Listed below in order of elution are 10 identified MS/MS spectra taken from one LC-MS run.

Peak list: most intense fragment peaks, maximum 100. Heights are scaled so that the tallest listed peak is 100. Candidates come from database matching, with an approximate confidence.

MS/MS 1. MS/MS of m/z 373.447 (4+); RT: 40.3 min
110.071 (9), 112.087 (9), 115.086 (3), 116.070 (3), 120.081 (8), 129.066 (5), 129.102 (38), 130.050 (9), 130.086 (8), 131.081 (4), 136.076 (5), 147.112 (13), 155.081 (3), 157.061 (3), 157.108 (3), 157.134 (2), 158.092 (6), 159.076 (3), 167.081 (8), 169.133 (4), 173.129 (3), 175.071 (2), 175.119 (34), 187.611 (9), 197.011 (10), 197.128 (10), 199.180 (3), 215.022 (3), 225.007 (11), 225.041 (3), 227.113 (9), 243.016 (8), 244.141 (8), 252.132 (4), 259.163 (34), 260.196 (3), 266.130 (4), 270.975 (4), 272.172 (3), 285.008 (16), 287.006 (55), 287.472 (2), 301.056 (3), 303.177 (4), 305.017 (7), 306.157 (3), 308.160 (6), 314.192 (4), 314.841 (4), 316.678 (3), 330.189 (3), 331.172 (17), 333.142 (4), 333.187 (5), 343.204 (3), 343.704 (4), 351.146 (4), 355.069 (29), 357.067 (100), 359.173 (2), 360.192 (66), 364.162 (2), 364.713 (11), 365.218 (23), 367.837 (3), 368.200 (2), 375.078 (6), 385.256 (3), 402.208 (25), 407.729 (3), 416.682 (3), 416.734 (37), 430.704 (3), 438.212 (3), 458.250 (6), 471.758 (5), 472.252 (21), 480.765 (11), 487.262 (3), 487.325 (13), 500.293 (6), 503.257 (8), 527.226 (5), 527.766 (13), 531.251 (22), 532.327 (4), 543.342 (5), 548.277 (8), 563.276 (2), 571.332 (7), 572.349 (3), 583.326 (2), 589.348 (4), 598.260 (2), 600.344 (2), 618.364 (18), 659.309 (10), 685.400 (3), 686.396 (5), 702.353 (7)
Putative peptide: SRSAEQISDSVRR
Confidence in the match: high
Peak labels: 175.119 -> y1 | 259.163 -> y4²⁺ | 316.678 -> y5²⁺ | 360.192 -> y6²⁺ | 416.734 -> y7²⁺ | 480.765 -> y8²⁺ | 244.141 -> b2 | 331.172 -> b3 | 402.208 -> b4 | 531.251 -> b5 | 266.130 -> b5²⁺ | 659.309 -> b6 | 157.108 -> y1-H2O | 158.092 -> y1-NH3 | 314.192 -> y2-NH3 | 500.293 -> y4-NH3 | 308.160 -> y5-NH3²⁺ | 702.353 -> y6-NH3 | 407.729 -> y7-H2O²⁺ | 471.758 -> y8-H2O²⁺ | 472.252 -> y8-NH3²⁺ | 227.113 -> b2-NH3 | 303.177 -> a3 | 503.257 -> a5 | 112.087 -> Imm-R-NH3

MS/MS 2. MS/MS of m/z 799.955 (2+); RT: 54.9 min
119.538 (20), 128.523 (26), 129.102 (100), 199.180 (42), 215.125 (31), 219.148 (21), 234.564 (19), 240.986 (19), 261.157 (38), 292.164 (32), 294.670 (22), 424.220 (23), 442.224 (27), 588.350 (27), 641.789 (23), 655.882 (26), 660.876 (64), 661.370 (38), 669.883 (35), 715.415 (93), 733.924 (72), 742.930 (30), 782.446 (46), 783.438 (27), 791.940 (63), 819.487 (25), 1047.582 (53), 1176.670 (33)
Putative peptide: LIVAREHIDKYKN
Confidence in the match: fairly high
Peak labels: 261.157 -> y2 | 424.220 -> y3 | 819.487 -> b7 | 588.350 -> b10²⁺ | 669.883 -> b11²⁺ | 733.924 -> b12²⁺ | 660.876 -> b11-H2O²⁺ | 661.370 -> b11-NH3²⁺ | 199.180 -> a2

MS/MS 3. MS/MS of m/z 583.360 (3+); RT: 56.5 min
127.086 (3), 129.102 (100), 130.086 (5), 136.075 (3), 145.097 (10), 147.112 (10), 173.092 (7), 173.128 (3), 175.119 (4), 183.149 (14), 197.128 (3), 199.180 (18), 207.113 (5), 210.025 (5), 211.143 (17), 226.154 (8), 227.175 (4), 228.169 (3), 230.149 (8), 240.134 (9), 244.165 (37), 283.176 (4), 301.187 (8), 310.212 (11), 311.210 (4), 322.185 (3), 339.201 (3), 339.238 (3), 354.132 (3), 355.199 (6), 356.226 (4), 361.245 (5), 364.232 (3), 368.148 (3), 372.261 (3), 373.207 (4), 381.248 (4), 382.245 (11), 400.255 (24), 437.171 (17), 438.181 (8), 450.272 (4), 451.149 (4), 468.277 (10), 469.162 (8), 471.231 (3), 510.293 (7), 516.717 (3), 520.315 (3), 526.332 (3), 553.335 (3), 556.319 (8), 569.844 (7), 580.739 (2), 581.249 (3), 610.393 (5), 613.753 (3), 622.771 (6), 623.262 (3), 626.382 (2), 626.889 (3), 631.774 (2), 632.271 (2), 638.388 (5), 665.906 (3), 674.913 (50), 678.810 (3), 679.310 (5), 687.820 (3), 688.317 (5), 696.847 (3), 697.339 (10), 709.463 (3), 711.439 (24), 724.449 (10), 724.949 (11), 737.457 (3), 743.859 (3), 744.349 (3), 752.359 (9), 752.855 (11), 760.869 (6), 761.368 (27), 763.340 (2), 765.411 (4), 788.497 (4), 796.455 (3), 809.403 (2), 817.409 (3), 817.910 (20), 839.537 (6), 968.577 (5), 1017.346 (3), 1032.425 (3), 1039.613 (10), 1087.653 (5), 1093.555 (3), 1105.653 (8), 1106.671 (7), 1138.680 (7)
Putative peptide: ATKVPLVAEKPLKEPK
Confidence in the match: high
Peak labels: 147.112 -> y1 | 244.165 -> y2 | 373.207 -> y3 | 711.439 -> y6 | 356.226 -> y6²⁺ | 839.537 -> y7 | 968.577 -> y8 | 1039.613 -> y9 | 520.315 -> y9²⁺ | 1138.680 -> y10 | 569.844 -> y10²⁺ | 626.382 -> y11²⁺ | 674.913 -> y12²⁺ | 724.449 -> y13²⁺ | 788.497 -> y14²⁺ | 173.092 -> b2 | 301.187 -> b3 | 400.255 -> b4 | 610.393 -> b6 | 709.463 -> b7 | 129.102 -> y1-H2O | 130.086 -> y1-NH3 | 226.154 -> y2-H2O | 355.199 -> y3-H2O | 665.906 -> y12-H2O²⁺ | 283.176 -> b3-H2O | 382.245 -> b4-H2O | 145.097 -> a2 | 372.261 -> a4 | 310.212 -> internal VPL | 339.238 -> internal KPL | 381.248 -> internal PLVA | 510.293 -> internal PLVAE | 638.388 -> internal PLVAEK | 724.949 -> y13²⁺ M+1

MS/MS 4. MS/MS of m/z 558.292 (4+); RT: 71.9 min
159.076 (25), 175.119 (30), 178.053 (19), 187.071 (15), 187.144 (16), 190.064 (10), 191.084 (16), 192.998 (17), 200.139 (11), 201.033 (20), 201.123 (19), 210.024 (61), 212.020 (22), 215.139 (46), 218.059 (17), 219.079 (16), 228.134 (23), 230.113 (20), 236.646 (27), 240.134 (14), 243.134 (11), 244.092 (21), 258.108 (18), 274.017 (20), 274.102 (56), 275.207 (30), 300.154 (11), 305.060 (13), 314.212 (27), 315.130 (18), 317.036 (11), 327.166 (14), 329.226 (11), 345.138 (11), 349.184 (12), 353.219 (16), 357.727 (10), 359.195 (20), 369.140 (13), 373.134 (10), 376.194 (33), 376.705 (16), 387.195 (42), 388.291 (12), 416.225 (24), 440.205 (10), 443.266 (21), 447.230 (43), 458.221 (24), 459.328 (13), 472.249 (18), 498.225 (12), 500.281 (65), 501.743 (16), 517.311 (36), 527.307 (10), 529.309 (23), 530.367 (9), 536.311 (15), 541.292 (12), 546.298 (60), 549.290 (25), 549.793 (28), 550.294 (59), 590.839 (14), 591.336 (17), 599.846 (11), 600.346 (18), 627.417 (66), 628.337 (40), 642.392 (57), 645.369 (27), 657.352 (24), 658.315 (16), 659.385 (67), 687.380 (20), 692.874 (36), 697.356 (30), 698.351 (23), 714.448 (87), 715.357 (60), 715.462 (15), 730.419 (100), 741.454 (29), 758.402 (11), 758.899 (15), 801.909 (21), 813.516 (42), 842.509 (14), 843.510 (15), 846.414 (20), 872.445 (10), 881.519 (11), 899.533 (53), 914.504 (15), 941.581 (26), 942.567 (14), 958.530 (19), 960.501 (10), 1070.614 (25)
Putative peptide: TRELQSMADQEQVSPAAIKK
Confidence in the match: high
Peak labels: 275.207 -> y2 | 388.291 -> y3 | 459.328 -> y4 | 530.367 -> y5 | 627.417 -> y6 | 314.212 -> y6²⁺ | 714.448 -> y7 | 357.727 -> y7²⁺ | 813.516 -> y8 | 941.581 -> y9 | 1070.614 -> y10 | 599.846 -> y11²⁺ | 657.352 -> y12²⁺ | 692.874 -> y13²⁺ | 758.402 -> y14²⁺ | 801.909 -> y15²⁺ | 387.195 -> b3 | 500.281 -> b4 | 628.337 -> b5 | 846.414 -> b7 | 590.839 -> y11-H2O²⁺ | 697.356 -> b6-H2O | 698.351 -> b6-NH3 | 349.184 -> b6-H2O²⁺ | 600.346 -> a5 | 240.134 -> internal PAA | 315.130 -> internal ADQ | 327.166 -> internal SPAA | 353.219 -> internal PAAI | 373.134 -> internal DQE | 458.221 -> internal ELQS | 591.336 -> y11-H2O²⁺ M+1 | 758.899 -> y14²⁺ M+1
Likely interfering peptide: GC(+57.02)GTVLLSGPR (2+, m/z 558.80): 175.119 -> y1 | 218.059 -> b2 | 416.225 -> y4 | 529.309 -> y5 | 642.392 -> y6 | 842.509 -> y8 | 899.533 -> y9

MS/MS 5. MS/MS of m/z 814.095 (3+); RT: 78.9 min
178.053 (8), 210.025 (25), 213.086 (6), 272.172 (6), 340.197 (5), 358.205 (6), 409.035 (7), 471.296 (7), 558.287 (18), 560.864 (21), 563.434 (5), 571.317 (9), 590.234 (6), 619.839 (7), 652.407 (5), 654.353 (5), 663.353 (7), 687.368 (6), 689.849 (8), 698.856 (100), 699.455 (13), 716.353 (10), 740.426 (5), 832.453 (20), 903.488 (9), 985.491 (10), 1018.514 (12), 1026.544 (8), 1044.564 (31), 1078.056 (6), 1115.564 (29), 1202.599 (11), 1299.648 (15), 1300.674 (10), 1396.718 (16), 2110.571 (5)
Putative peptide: GTKALGSKATEPPSPDAGELSLASR
Confidence in the match: fairly high
Peak labels: 832.453 -> y8 | 903.488 -> y9 | 1018.514 -> y10 | 1115.564 -> y11 | 558.287 -> y11²⁺ | 1202.599 -> y12 | 1299.648 -> y13 | 1396.718 -> y14 | 698.856 -> y14²⁺ | 985.491 -> y20²⁺ | 358.205 -> b4 | 471.296 -> b5 | 1044.564 -> b11 | 571.317 -> b12²⁺ | 619.839 -> b13²⁺ | 663.353 -> b14²⁺ | 689.849 -> y14-H2O²⁺ | 340.197 -> b4-H2O | 1026.544 -> b11-H2O | 654.353 -> b14-H2O²⁺ | 213.086 -> internal PD

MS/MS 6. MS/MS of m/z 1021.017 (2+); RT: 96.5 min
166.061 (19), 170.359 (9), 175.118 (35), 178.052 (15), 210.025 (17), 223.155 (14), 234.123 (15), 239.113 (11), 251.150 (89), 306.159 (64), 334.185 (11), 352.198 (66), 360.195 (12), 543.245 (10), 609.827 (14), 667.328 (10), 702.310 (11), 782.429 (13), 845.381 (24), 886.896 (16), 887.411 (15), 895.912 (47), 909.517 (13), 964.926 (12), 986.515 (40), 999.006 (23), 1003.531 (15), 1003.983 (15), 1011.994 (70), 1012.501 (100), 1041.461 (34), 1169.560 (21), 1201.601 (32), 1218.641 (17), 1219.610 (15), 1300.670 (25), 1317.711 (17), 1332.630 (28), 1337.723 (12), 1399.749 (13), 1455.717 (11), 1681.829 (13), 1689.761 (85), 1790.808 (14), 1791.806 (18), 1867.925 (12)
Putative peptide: MSTGTFVVSQPLNYRGGAR
Confidence in the match: fairly high
Peak labels: 175.118 -> y1 | 360.195 -> y4 | 1003.531 -> y9 | 1218.641 -> y11 | 609.827 -> y11²⁺ | 1317.711 -> y12 | 782.429 -> y14²⁺ | 1681.829 -> b15 | 986.515 -> y9-NH3 | 1201.601 -> y11-NH3 | 1300.670 -> y12-NH3 | 1399.749 -> y13-NH3 | 1011.994 -> precursor-H2O²⁺ | 1012.501 -> precursor-NH3²⁺

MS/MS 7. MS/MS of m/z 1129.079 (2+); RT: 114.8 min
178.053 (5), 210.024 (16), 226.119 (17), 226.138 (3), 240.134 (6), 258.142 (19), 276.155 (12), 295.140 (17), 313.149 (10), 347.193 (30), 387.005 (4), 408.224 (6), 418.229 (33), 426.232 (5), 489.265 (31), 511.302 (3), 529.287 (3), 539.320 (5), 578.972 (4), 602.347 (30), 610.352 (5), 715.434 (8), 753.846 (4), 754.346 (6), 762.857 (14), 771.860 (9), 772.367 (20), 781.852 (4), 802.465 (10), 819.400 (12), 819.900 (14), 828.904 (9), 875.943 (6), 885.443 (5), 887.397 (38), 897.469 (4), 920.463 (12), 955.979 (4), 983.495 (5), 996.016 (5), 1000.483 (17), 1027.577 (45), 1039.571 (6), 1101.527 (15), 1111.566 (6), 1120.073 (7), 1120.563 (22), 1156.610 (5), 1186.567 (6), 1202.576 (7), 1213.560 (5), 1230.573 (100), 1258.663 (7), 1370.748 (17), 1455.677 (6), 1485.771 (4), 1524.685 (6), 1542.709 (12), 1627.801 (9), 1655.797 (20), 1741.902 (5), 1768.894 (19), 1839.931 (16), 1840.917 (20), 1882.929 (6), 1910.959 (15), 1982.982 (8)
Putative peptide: VWSRNEDITEPQSILAAAEK
Confidence in the match: high
Peak labels: 276.155 -> y2 | 347.193 -> y3 | 418.229 -> y4 | 489.265 -> y5 | 602.347 -> y6 | 715.434 -> y7 | 802.465 -> y8 | 1027.577 -> y10 | 1156.610 -> y11 | 1370.748 -> y13 | 1485.771 -> y14 | 529.287 -> b4 | 772.367 -> b6 | 887.397 -> b7 | 1000.483 -> b8 | 1101.527 -> b9 | 1230.573 -> b10 | 1455.677 -> b12 | 1542.709 -> b13 | 771.860 -> b13²⁺ | 1655.797 -> b14 | 1768.894 -> b15 | 1839.931 -> b16 | 920.463 -> b16²⁺ | 1910.959 -> b17 | 955.979 -> b17²⁺ | 258.142 -> y2-H2O | 762.857 -> b13-H2O²⁺ | 819.400 -> b14-H2O²⁺ | 875.943 -> b15-H2O²⁺ | 1202.576 -> a10 | 1627.801 -> a14 | 1120.073 -> precursor-H2O²⁺ | 1120.563 -> precursor-NH3²⁺ | 226.119 -> internal PQ | 295.140 -> internal PQS-H2O | 313.149 -> internal PQS | 426.232 -> internal PQSI | 539.320 -> internal PQSIL | 610.352 -> internal PQSILA | 819.900 -> b14-H2O²⁺ M+1

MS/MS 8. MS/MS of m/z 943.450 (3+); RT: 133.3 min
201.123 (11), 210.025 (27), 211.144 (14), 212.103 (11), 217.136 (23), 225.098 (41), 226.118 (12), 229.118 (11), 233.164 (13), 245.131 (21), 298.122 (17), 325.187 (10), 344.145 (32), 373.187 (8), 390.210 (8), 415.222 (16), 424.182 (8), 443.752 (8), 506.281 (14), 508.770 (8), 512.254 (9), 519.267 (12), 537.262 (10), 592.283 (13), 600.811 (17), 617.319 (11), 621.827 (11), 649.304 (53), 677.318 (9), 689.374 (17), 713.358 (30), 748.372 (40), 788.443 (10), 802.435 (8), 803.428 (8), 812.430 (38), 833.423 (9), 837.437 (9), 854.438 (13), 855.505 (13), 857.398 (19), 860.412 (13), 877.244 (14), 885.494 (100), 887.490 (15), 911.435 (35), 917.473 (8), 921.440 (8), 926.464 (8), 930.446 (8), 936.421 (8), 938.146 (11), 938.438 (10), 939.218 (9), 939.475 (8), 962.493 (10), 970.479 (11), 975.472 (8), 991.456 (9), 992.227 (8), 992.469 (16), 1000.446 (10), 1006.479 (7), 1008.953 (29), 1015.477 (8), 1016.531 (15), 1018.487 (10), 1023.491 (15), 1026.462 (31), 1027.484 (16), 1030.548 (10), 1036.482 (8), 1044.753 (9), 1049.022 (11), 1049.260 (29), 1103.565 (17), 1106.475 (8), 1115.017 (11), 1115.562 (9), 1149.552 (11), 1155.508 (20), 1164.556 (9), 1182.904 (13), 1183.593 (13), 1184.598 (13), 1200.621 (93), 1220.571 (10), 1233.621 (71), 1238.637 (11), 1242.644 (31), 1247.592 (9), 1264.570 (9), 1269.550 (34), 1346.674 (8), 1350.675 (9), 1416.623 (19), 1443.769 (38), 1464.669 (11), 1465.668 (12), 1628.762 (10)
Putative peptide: FKPDPNIPPTFSAFNEDYVGSGWSR
Confidence in the match: fairly high
Peak labels: 592.283 -> y5 | 649.304 -> y6 | 748.372 -> y7 | 911.435 -> y8 | 1026.462 -> y9 | 1155.508 -> y10 | 1269.550 -> y11 | 1416.623 -> y12 | 1008.953 -> y18²⁺ | 812.430 -> b7 | 1000.446 -> y18-NH3²⁺

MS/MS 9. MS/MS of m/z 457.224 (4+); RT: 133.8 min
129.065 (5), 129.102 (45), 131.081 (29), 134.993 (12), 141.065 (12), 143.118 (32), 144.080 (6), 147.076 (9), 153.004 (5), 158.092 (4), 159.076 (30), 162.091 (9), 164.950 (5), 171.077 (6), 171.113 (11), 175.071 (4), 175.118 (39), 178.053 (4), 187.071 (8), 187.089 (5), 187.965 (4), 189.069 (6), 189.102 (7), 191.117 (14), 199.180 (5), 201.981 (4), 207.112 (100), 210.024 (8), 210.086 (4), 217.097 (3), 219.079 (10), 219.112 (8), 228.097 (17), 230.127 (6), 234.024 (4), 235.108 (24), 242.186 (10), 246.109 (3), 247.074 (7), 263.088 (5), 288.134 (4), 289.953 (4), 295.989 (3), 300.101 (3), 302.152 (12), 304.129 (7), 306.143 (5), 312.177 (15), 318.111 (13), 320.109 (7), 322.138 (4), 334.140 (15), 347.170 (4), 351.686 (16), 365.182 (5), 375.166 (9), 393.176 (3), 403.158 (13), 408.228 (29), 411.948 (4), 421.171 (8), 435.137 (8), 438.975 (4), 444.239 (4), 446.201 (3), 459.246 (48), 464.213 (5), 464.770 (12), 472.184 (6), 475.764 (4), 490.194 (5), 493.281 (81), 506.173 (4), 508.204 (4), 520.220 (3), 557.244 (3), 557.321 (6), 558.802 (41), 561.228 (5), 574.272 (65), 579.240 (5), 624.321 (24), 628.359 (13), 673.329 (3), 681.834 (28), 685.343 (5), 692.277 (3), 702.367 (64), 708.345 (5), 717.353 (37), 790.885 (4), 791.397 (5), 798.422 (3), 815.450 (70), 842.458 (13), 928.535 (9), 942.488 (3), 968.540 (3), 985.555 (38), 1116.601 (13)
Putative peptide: ASSFADMMGILKDFHR
Confidence in the match: high
Peak labels: 175.118 -> y1 | 312.177 -> y2 | 459.246 -> y3 | 230.127 -> y3²⁺ | 574.272 -> y4 | 702.367 -> y5 | 351.686 -> y5²⁺ | 815.450 -> y6 | 408.228 -> y6²⁺ | 928.535 -> y7 | 464.770 -> y7²⁺ | 985.555 -> y8 | 493.281 -> y8²⁺ | 1116.601 -> y9 | 558.802 -> y9²⁺ | 624.321 -> y10²⁺ | 681.834 -> y11²⁺ | 717.353 -> y12²⁺ | 790.885 -> y13²⁺ | 159.076 -> b2 | 246.109 -> b3 | 393.176 -> b4 | 464.213 -> b5 | 579.240 -> b6 | 158.092 -> y1-NH3 | 557.244 -> y4-NH3 | 685.343 -> y5-NH3 | 798.422 -> y6-NH3 | 708.345 -> y12-H2O²⁺ | 141.065 -> b2-H2O | 228.097 -> b3-H2O | 375.166 -> b4-H2O | 446.201 -> b5-H2O | 561.228 -> b6-H2O | 131.081 -> a2 | 365.182 -> a4 | 143.118 -> internal GI-CO | 147.076 -> internal SS-CO | 171.113 -> internal GI | 175.071 -> internal SS | 187.071 -> internal AD | 189.069 -> internal MG | 191.117 -> internal FA-CO | 207.112 -> internal SF-CO | 217.097 -> internal SF-H2O | 219.079 -> internal DM-CO | 219.112 -> internal FA | 235.108 -> internal SF | 242.186 -> internal LK | 247.074 -> internal DM | 263.088 -> internal MM | 288.134 -> internal SFA-H2O | 302.152 -> internal MGI | 304.129 -> internal SSF-H2O | 306.143 -> internal SFA | 318.111 -> internal ADM | 320.109 -> internal MMG | 322.138 -> internal SSF | 334.140 -> internal FAD | 421.171 -> internal SFAD | 435.137 -> internal DMMG

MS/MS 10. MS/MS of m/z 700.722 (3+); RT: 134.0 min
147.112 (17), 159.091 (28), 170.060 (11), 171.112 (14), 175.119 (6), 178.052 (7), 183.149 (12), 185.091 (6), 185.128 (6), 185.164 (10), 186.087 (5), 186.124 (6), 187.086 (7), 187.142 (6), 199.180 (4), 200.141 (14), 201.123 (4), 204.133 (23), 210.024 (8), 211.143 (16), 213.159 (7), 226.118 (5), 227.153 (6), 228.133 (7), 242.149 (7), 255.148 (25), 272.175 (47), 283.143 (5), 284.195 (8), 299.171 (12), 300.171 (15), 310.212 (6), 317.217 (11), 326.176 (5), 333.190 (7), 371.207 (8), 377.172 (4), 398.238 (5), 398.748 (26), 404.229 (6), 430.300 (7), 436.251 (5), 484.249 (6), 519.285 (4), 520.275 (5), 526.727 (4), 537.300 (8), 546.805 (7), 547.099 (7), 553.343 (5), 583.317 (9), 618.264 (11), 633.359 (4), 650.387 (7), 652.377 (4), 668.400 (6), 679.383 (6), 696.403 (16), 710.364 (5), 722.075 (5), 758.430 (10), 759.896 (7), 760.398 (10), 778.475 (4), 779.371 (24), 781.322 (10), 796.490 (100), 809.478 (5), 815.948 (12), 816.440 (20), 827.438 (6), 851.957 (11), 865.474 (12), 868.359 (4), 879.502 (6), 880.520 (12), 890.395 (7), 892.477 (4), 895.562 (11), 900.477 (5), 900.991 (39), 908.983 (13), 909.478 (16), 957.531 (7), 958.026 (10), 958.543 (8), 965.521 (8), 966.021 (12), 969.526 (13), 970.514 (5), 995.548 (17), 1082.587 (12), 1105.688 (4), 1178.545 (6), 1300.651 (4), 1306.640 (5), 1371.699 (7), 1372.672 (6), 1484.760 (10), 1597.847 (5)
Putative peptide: GLLNAIVIKETKDWDAWK
Confidence in the match: high
Peak labels: 147.112 -> y1 | 333.190 -> y2 | 404.229 -> y3 | 1178.545 -> y9 | 1306.640 -> y10 | 710.364 -> y11²⁺ | 759.896 -> y12²⁺ | 816.440 -> y13²⁺ | 851.957 -> y14²⁺ | 908.983 -> y15²⁺ | 965.521 -> y16²⁺ | 171.112 -> b2 | 284.195 -> b3 | 398.238 -> b4 | 159.091 -> Imm-W | 760.398 -> y12²⁺ M+1 | 909.478 -> y15²⁺ M+1 | 966.021 -> y16²⁺ M+1

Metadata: The study's record names Homo sapiens and Mus musculus. Enzyme used for proteolysis: trypsin. Which instrument? Q Exactive.